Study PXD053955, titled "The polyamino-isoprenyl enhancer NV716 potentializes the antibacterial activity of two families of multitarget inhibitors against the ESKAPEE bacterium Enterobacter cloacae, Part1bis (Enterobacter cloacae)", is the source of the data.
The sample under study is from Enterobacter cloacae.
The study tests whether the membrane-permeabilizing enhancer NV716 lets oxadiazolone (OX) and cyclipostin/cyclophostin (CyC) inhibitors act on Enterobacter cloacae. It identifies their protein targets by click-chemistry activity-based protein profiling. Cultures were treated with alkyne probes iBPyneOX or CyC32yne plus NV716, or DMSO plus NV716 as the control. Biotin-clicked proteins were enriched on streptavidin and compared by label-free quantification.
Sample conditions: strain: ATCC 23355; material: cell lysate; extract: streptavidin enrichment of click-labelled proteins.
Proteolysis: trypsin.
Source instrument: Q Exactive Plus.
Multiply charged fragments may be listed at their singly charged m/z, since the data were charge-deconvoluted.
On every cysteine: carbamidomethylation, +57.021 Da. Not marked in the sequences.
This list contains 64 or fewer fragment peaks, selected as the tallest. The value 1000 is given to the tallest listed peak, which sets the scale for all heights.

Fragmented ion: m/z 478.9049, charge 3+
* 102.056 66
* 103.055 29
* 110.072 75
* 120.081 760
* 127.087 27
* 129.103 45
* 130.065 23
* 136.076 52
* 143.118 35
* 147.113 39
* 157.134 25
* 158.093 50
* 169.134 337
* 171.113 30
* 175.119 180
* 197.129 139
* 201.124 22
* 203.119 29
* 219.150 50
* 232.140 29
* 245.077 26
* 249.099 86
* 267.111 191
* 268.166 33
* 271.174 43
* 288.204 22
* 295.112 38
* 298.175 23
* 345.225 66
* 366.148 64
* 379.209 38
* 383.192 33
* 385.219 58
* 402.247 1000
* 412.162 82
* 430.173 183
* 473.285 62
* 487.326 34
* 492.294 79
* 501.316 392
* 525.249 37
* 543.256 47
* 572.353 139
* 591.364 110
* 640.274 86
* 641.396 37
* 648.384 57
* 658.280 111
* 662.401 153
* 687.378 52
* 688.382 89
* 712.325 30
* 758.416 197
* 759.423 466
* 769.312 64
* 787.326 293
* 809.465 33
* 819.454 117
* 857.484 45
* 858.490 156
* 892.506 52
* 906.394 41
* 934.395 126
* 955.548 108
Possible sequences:
1. EHYIDEFVGGLR | 99%
Mods: none; Theoretical neutral mass: 1433.6939 Da; Error: -0.7 ppm; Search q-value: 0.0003; Protein: GTP pyrophosphokinase (relA, A0A7H8UDI5); Organism: Enterobacter cloacae
Interpreted peaks:
102.06 → a1
110.07 → imm. H
120.08 → imm. F
136.08 → imm. Y
143.12 → GL-CO internal
158.09 → y1-NH3
171.11 → GL internal
175.12 → y1
245.08 → DE internal
249.10 → b2-H2O
267.11 → b2
271.17 → y2-NH3
288.20 → y2
345.23 → y3
385.22 → y4-NH3
402.25 → y4
412.16 → b3-H2O
430.17 → b3
501.32 → y5
525.25 → b4-H2O
543.26 → b4
640.27 → b5-H2O
648.38 → y6
658.28 → b5
759.42 → y7-H2O
769.31 → b6-H2O
787.33 → b6
934.40 → b7